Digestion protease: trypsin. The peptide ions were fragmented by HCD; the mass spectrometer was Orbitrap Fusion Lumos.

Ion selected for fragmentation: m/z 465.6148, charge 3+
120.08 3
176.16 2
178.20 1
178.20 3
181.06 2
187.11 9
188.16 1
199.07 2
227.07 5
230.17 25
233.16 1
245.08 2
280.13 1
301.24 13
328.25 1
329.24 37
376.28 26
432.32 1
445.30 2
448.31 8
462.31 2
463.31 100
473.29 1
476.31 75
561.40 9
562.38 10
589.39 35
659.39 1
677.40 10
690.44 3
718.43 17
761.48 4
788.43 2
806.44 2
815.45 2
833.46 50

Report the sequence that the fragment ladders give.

In neutral form, the 3+ precursor at m/z 465.6148 has a mass of 1393.823 Da.

y ions: C-terminus first, starting mass water plus a proton (19.018):
y1 376.28: +357.26 = K(+229.16)
y2 463.31: +87.03 = S
y3 562.38: +99.07 = V
y4 677.40: +115.02 = D
y5 806.44: +129.04 = E
From the end of the y ladder to the whole peptide (MH+): 588.39 = a gap (residues unknown)

Beginning at a proton (1.007), read the b ions from the N-terminus:
b1 329.24: +328.23 = V with the terminal +229.16
b2 476.31: +147.07 = F
b3 589.39: +113.08 = L/I
b4 718.43: +129.04 = E
b5 833.46: +115.03 = D
From: last b ion; to: whole peptide (MH+ - H2O); difference: 543.36 = a gap (residues unknown)

The match is the peptide [+229.1629]-VFIEDVSK[+229.1629]. Its calculated mass is 1393.822 Da. Note that the steps do not separate L from I.

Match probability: 99%
Peak identities: [(120.08, "immonium F"), (187.11, "internal VS"), (227.07, "internal ED-18"), (230.17, "whole tag"), (245.08, "internal ED"), (301.24, "a1"), (329.24, "b1"), (376.28, "y1"), (445.30, "y2-18"), (448.31, "a2"), (463.31, "y2"), (476.31, "b2"), (561.40, "a3"), (562.38, "y3"), (589.39, "b3"), (659.39, "y4-18"), (677.40, "y4"), (690.44, "a4"), (718.43, "b4"), (788.43, "y5-18"), (806.44, "y5"), (815.45, "b5-18"), (833.46, "b5")]